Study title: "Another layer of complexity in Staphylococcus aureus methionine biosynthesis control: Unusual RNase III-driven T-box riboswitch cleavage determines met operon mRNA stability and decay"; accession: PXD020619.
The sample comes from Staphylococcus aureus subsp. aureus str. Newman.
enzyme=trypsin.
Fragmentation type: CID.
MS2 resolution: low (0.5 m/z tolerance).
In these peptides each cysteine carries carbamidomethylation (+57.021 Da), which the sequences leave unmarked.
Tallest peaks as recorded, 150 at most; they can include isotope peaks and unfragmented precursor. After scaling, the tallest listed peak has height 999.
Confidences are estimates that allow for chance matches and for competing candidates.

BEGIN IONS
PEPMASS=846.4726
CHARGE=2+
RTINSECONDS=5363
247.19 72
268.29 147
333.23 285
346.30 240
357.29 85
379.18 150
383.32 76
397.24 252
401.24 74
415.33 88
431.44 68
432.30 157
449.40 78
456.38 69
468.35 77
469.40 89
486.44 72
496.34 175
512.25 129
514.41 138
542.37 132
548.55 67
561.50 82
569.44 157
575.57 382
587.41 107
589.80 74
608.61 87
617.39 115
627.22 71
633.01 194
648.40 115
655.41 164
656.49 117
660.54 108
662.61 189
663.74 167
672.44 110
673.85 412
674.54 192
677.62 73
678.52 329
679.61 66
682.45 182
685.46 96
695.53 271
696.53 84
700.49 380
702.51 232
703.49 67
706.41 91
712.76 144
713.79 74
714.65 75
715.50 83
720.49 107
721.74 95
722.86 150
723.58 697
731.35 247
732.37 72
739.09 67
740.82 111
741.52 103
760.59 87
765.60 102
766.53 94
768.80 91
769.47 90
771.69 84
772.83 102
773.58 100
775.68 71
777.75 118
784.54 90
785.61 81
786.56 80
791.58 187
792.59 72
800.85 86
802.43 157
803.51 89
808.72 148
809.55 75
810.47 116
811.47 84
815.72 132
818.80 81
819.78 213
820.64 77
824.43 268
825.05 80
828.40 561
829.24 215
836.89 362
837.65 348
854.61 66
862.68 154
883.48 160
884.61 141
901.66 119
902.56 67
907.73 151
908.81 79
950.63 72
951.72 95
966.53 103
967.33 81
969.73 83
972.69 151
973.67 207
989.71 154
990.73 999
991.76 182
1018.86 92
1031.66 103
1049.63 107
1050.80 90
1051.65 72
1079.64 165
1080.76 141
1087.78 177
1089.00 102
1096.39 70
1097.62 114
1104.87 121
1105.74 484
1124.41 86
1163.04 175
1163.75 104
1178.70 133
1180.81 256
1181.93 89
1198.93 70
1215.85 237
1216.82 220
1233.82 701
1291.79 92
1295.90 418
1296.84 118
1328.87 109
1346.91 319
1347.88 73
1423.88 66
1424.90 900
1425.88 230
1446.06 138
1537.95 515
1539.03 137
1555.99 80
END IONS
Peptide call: FVVIQDQALR[Label:13C(6)15N(4)]DELK[Label:13C(6)15N(2)]
Match probability: 90%
Close rivals: none in contention
Formula: C63[13C]12H124N14[15N]6O23 | Precursor error: -3.9 ppm | Matched intensity: 42% | Residues whose order the peaks leave open: F1-V2
Fragment annotation: 268.29 y2, 397.24 y3, 678.52 y5, 791.58 y6, 862.68 y7, 990.73 y8, 1105.74 y9, 1233.82 y10, 1346.91 y11, 673.85 y11++, 1446.06 y12, 723.58 y12++, 247.19 b2, 346.30 b3, 587.41 b5, 702.51 b6, 901.66 b8, 1180.81 b10, 1295.90 b11, 1424.90 b12, 1537.95 b13, 660.54 y5-H2O, 972.69 y8-H2O, 973.67 y8-NH3, 1328.87 y11-H2O, 714.65 y12-H2O++, 569.44 b5-H2O, 685.46 b6-NH3, 1163.75 b10-NH3, 431.44 a4, 674.54 a6, 679.61 y5 isotope, 703.49 b6 isotope, 792.59 y6 isotope, 902.56 b8 isotope, 991.76 y8 isotope, 1181.93 b10 isotope, 1296.84 b11 isotope, 1347.88 y11 isotope, 1425.88 b12 isotope, 1539.03 b13 isotope